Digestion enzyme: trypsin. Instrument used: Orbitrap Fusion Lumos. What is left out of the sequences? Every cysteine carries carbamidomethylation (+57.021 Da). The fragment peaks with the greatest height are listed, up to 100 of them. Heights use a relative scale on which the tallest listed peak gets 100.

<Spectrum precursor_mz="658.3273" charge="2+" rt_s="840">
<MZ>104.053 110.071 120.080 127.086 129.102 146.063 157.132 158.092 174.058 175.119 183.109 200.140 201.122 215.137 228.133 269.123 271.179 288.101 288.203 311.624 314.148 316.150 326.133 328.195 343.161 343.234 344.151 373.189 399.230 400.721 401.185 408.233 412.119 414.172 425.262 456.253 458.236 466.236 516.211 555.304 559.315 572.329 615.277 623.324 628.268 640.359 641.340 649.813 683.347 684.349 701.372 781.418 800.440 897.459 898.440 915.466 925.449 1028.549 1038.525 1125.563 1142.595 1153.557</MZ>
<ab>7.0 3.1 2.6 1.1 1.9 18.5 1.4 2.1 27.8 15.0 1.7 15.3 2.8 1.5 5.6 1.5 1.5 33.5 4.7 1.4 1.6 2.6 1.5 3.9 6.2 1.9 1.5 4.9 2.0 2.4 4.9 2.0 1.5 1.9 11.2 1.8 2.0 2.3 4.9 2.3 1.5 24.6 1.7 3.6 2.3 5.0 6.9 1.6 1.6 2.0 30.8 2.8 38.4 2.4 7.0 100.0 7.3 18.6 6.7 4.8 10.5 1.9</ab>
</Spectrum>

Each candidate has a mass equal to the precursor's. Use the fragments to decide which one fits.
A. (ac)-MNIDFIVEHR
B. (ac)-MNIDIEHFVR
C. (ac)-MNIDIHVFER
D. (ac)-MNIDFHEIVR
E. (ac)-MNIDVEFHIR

Result: E, (ac)-MNIDVEFHIR. b and y ions that find a matching peak: 11 for A, 11 for B, 11 for C, 11 for D and 16 for E.

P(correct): 99%
Ion assignments:
m/z 104.05: immonium M
m/z 110.07: immonium H
m/z 120.08: immonium F
m/z 146.06: a1
m/z 158.09: y1-NH3
m/z 174.06: b1
m/z 175.12: y1
m/z 200.14: internal-NI-CO
m/z 228.13: internal-NI
m/z 271.18: y2-NH3
m/z 288.10: b2
m/z 288.20: y2
m/z 343.16: internal-NID
m/z 373.19: a3
m/z 400.72: y6^2+
m/z 401.19: b3
m/z 408.23: y3-NH3
m/z 425.26: y3
m/z 458.24: y7^2+
m/z 516.21: b4
m/z 555.30: y4-NH3
m/z 572.33: y4
m/z 615.28: b5
m/z 649.81: prec-NH3^2+
m/z 684.35: y5-NH3
m/z 701.37: y5
m/z 800.44: y6
m/z 897.46: y7-H2O
m/z 898.44: y7-NH3
m/z 915.47: y7
m/z 1028.55: y8
m/z 1125.56: y9-NH3
m/z 1142.60: y9